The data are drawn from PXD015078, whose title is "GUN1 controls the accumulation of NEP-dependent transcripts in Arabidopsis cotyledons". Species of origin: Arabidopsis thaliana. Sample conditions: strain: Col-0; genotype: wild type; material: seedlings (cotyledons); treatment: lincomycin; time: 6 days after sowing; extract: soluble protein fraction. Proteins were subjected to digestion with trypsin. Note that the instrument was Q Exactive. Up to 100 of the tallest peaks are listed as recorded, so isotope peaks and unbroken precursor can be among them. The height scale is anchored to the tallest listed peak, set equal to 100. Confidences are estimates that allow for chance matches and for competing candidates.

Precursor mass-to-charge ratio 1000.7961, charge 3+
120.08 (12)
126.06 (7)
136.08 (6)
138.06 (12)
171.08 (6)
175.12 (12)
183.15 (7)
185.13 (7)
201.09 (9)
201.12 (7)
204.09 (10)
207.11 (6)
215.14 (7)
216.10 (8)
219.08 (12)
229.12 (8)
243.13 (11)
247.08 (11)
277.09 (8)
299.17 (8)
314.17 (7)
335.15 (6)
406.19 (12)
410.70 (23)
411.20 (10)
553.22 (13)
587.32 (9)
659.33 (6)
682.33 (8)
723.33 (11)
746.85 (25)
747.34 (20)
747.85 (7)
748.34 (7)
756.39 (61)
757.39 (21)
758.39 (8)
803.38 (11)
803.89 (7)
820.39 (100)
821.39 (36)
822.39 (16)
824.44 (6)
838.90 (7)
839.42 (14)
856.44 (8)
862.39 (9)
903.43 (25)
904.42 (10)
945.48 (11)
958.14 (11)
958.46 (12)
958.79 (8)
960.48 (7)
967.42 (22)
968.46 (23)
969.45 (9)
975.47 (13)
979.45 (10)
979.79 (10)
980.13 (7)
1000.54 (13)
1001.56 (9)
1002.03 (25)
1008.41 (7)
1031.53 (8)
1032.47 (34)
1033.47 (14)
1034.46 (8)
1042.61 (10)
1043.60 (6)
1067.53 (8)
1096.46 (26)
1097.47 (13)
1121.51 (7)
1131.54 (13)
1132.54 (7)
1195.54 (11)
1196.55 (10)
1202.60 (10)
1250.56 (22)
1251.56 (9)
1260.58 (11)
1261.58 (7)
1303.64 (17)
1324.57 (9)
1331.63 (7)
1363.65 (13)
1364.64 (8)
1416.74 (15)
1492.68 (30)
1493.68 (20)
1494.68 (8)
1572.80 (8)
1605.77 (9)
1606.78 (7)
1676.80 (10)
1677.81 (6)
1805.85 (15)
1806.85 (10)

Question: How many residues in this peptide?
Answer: Peptide length = 26 residues.

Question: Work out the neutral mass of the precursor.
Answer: With 1.00728 as the proton mass, (m/z − 1.00728) × 3 = 2999.366 Da.

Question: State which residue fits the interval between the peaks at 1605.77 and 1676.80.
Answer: A difference of 71.03 is observed; it matches alanine (A), residue mass 71.04.

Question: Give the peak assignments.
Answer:
m/z 175.12: y(1) +R
m/z 335.15: y(2) +C[+57.0215]
m/z 406.19: y(3) +A
m/z 553.22: y(4) +M[+15.9949]
m/z 723.33: y(6) +GL
m/z 820.39: y(7) +P
m/z 410.70: y(7)++
m/z 967.42: y(8) +M[+15.9949]
m/z 1096.46: y(9) +E
m/z 1195.54: y(10) +V
m/z 1324.57: y(11) +E
m/z 247.08: b(2) +DM
m/z 1008.41: b(9)
m/z 1121.51: b(10) +L
m/z 1250.56: b(11) +E
m/z 1363.65: b(12) +L
m/z 682.33: b(12)++
m/z 1492.68: b(13) +E
m/z 746.85: b(13)++
m/z 1605.77: b(14) +L
m/z 803.38: b(14)++
m/z 1676.80: b(15) +A
m/z 838.90: b(15)++
m/z 1805.85: b(16) +E
m/z 903.43: b(16)++
m/z 659.33: y(6)-CH4SO
m/z 756.39: y(7)-CH4SO
m/z 1032.47: y(9)-CH4SO
m/z 1131.54: y(10)-CH4SO
m/z 1260.58: y(11)-CH4SO
m/z 219.08: a(2)
m/z 185.13: int LA
m/z 201.09: int AE
m/z 201.12: int EV-CO
m/z 215.14: int LE-CO
m/z 216.10: int SQ
m/z 229.12: int EV
m/z 243.13: int LE
m/z 277.09: int EM[+15.9949]
m/z 314.17: int ELA
m/z 120.08: immonium F
m/z 411.20: y(7)++ isotope
m/z 747.34: b(13)++ isotope
m/z 747.85: b(13)++ 2nd isotope
m/z 757.39: y(7)-CH4SO isotope
m/z 758.39: y(7)-CH4SO 2nd isotope
m/z 821.39: y(7) isotope
m/z 822.39: y(7) 2nd isotope
m/z 1033.47: y(9)-CH4SO isotope
m/z 1097.47: y(9) isotope
m/z 1132.54: y(10)-CH4SO isotope
m/z 1196.55: y(10) isotope
m/z 1251.56: b(11) isotope
m/z 1261.58: y(11)-CH4SO isotope
m/z 1493.68: b(13) isotope
m/z 1494.68: b(13) 2nd isotope
m/z 1606.78: b(14) isotope
m/z 1677.81: b(15) isotope
m/z 1806.85: b(16) isotope

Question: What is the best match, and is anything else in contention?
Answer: DMSQADFGRLELELAEVEM[+15.9949]PGLM[+15.9949]AC[+57.0215]R (99%)